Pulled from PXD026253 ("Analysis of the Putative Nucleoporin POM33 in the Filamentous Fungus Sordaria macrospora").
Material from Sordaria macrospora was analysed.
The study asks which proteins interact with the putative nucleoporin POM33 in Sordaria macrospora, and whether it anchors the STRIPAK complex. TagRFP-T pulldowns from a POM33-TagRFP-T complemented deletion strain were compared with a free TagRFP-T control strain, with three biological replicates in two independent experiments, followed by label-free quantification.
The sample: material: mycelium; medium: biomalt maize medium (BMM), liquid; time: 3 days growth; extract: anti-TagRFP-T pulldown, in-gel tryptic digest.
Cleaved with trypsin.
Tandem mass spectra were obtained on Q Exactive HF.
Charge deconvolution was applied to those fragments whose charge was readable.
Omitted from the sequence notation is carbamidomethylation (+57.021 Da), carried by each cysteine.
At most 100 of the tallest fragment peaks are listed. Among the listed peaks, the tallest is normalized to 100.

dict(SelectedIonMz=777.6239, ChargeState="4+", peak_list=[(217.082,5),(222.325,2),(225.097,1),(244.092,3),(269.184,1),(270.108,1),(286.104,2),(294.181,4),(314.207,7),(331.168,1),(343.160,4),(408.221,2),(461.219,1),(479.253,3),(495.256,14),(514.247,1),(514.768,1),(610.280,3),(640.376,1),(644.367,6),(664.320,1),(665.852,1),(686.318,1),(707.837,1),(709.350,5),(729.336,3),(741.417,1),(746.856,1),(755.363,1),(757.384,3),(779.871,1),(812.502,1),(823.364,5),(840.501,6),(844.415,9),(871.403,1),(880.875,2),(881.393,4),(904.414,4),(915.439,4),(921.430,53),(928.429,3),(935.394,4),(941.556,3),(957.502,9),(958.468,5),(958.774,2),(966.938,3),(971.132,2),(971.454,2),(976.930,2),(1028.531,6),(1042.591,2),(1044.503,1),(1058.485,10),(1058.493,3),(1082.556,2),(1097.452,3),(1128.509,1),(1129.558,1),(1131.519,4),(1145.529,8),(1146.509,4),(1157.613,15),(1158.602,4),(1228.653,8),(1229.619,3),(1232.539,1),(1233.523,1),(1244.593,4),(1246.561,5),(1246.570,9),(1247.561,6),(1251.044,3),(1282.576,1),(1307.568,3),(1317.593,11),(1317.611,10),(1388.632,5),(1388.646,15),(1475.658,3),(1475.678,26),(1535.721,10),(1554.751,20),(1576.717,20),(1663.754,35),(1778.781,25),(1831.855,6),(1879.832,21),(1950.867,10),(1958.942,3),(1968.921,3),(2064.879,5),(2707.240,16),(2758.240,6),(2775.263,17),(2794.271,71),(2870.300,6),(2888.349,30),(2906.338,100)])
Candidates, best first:
  SLLSSRPVTTDATDSTSAATSHPDVDSNFK - 99%
Modifications: none | Molecular formula: C129H207N37O52 | Theoretical neutral mass: 3106.4691 Da | Precursor error: -0.8 ppm | Cleavages seen: 23 of 29 | Protein: Transport protein USO1 (SMACR_09359, A0A8S8ZFR5) | Position in protein: 1402-1431
Fragment assignments: 2794.271 (y27), 921.430 (y8), 1663.754 (y16), 1475.678 (y14), 1778.781 (y17), 1879.832 (y18), 1576.717 (y15), 2707.240 (y26), 1157.613 (b11), 1388.646 (y13), 495.256 (y4), 1950.867 (y19), 1317.611 (y12), 1246.570 (y11), 1145.529 (y10), 1228.653 (b12), 314.207 (b3), 644.367 (b6), 840.501 (b8), 709.350 (y6), 217.082 (int. TD), 1388.632 (y27-H2O++), 294.181 (y2), 904.414 (y8-NH3), 966.938 (y19-H2O++), 610.280 (y5), 729.336 (y14-H2O++), 757.384 (b15-H2O++), 1058.493 (y9), 1042.591 (b10), 408.221 (y3), 514.247 (int. PVTTD), 812.502 (a8), 461.219 (y8++), 741.417 (b7), 225.097 (int. SH), 686.318 (y13-NH3++)